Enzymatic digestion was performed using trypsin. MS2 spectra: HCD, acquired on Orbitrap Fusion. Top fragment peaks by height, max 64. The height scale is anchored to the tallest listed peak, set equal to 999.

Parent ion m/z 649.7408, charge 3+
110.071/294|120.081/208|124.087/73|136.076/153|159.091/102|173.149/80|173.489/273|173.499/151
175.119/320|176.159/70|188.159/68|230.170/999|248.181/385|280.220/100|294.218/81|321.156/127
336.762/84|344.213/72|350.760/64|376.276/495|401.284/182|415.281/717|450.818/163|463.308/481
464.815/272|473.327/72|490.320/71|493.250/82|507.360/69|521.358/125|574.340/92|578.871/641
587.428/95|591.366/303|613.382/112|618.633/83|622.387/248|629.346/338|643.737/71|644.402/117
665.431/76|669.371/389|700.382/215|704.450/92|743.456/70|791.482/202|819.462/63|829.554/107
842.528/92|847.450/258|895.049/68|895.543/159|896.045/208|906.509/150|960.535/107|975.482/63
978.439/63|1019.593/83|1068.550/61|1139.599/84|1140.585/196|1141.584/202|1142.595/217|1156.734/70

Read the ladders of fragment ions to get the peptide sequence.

The neutral mass calculated from the precursor m/z 649.7408 and charge 3+ is 1946.201 Da.

y series read C-terminus first; origin at water plus a proton (19.018):
y1 376.276: +357.258 = K(+229.16)
y2 463.308: +87.032 = S
y3 591.366: +128.058 = Q
y4 704.450: +113.084 = L/I
y5 791.482: +87.032 = S
y6 906.509: +115.027 = D
y7 1019.593: +113.084 = L/I
Beyond the last y ion, up to the whole peptide (MH+): 927.61 = unidentified residues

b series read N-terminus first; origin at a proton (1.007):
b1 587.428: +586.421 = K(+229.16) with the terminal +229.16
b3 829.554: +242.126 = a gap that fits E + L/I (order open)
b ion 1156.734: +327.180 = unidentified residues

b 829.554 plus y 1019.593 differs from the neutral mass plus two protons by 99.07 = V

These steps get as far as [+229.1629]-K[+229.1629]<gap 242.126>VLDSLQSK[+229.1629], leaving the gaps open. L = Leu or Ile.

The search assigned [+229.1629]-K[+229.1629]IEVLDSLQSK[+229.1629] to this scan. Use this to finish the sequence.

Gap 242.126 -> IE (242.127)
Its calculated mass is 1946.202 Da, and the precursor gives 1946.201.

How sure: 99%
Marked peaks:
230.170  cleaved tag
415.281  b_3^2+
578.871  b_6^2+
376.276  y_1
463.308  y_2
591.366  y_3
464.815  b_4^2+
622.387  b_7^2+
791.482  y_5
906.509  y_6
521.358  b_5^2+
613.382  b_7-H2O^2+
829.554  b_3
587.428  b_1
574.340  y_3-NH3
704.450  y_4
1019.593  y_7
294.218  b_1^2+
344.213  y_4-NH3^2+
643.737  precursor-H2O^3+
1156.734  b_6
350.760  b_2^2+
Looks chimeric with: [+229.1629]-GGIGDAFLYR, charge 2, m/z 649.36; its peaks: y_1 175.119, b_5 629.346, y_5 669.371, b_6 700.382, b_7 847.450, b_8 960.535